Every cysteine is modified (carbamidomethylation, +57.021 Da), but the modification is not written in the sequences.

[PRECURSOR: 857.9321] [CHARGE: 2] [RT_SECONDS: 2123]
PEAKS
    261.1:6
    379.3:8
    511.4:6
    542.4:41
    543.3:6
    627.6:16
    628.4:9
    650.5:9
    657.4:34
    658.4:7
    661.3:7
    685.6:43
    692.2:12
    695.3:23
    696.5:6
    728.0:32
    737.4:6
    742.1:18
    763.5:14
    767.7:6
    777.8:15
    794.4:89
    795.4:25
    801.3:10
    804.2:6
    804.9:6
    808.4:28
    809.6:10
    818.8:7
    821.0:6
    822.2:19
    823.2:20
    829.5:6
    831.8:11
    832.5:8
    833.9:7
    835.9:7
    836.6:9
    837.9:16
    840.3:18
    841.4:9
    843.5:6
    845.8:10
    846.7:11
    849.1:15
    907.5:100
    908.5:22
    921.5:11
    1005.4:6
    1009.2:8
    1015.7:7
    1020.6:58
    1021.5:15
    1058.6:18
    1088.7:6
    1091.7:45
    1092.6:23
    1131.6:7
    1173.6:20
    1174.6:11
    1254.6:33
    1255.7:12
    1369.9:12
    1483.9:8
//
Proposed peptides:
1. LFAEYAILHDYFGR (99%)
Molecular formula: C83H115N19O21; Calculated monoisotopic mass: 1713.8515 Da; Backbone bonds with an ion: 10 of 13; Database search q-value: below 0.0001; Protein: Ribulokinase (araB, A0AAC9QUT7); Location: 525-538; Protein's organism: Eubacterium limosum; Neutral mass: 1713.850 Da
Annotated peaks:
* 261.1 = b2
* 379.3 = y3
* 542.4 = y4
* 543.3 = y4 iso1
* 657.4 = y5
* 658.4 = y5 iso1
* 695.3 = b6
* 696.5 = b6 iso1
* 728.0 = y12²⁺
* 794.4 = y6
* 795.4 = y6 iso1
* 808.4 = b7
* 809.6 = b7 iso1
* 849.1 = precursor-H2O²⁺
* 907.5 = y7
* 908.5 = y7 iso1
* 921.5 = b8
* 1020.6 = y8
* 1021.5 = y8 iso1
* 1058.6 = b9
* 1091.7 = y9
* 1092.6 = y9 iso1
* 1173.6 = b10
* 1174.6 = b10 iso1
* 1254.6 = y10
* 1255.7 = y10 iso1
* 1483.9 = b12

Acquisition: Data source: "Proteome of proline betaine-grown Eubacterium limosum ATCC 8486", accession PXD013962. The biological material was derived from Eubacterium limosum. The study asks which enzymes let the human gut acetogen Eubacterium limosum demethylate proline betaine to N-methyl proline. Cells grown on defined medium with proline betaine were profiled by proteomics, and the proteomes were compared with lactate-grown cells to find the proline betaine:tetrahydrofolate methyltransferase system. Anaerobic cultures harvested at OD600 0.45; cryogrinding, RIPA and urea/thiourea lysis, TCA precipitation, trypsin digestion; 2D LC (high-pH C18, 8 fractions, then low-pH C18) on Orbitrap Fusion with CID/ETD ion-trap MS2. Experimental condition: strain: ATCC 8486; material: cells; medium: defined medium with 50 mM proline betaine; treatment: growth substrate proline betaine. Proteolysis: trypsin. Source instrument: Orbitrap Fusion. Fragment masses are of low resolution, good to about 0.5 m/z.